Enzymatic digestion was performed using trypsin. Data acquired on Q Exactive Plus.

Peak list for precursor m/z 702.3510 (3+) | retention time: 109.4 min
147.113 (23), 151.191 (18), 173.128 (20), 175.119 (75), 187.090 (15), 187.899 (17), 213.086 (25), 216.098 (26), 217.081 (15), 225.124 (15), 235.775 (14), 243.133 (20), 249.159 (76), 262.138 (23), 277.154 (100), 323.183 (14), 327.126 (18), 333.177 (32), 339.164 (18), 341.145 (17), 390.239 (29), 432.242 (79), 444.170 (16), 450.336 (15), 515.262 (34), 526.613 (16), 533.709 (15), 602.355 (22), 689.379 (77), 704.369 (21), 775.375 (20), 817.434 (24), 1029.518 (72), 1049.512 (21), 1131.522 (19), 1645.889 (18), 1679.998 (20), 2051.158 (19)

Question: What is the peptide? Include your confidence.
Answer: YLLLGNAEDSPDQSGIVADK, probability 99%

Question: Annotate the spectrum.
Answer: y1+ (147.113); PD internal (213.086); QS internal (216.098); a2+ (249.159); y2+ (262.138); b2+ (277.154); y3+ (333.177); PDQ internal (341.145); b3+ (390.239); y4+ (432.242); y10++ (515.262); y6+ (602.355); y7+ (689.379); y8+ (817.434); y10+ (1029.518)

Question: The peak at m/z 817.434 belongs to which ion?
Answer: Peak at m/z 817.434, assigned y8+: the last 8 residues (QSGIVADK), charge 1+.

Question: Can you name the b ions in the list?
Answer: b2 and b3.

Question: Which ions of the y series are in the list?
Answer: y1, y2, y3, y4, y6, y7, y8 and y10.